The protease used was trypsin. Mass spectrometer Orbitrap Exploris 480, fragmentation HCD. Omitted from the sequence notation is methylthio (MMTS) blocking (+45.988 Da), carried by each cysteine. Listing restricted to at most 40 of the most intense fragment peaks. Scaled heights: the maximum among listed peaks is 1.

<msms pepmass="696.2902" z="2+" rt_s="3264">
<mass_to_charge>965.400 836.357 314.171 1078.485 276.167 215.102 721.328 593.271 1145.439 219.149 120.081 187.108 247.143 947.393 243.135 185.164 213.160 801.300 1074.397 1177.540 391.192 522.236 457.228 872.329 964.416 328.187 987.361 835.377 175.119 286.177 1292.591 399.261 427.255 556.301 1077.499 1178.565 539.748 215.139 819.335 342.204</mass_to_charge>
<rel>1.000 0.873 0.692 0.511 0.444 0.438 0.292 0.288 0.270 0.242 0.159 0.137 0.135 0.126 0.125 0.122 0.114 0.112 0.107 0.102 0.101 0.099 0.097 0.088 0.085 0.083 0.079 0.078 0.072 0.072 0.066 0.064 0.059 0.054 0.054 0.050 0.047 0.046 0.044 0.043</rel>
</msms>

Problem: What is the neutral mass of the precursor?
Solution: M = (m/z − 1.00728) × 2 = 1390.566 Da.

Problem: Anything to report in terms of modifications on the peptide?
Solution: No, none to report.

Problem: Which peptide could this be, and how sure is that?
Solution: FVASDAGEYQCR
Match confidence: 0.99
Not ruled out: none found

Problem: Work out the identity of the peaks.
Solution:
- 175.12: y1
- 801.30: y6
- 872.33: y7
- 987.36: y8
- 1074.40: y9
- 1145.44: y10
- 247.14: b2
- 219.15: a2
- 120.08: immonium F
Apparently also in the isolation window: VDVLENQAMDTR/2 at m/z 695.83, with b2 215.10, y2 276.17, b3 314.17, y3 391.19, b4 427.26, y4 522.24, y5 593.27, y6 721.33, y8 964.42, y9 1077.50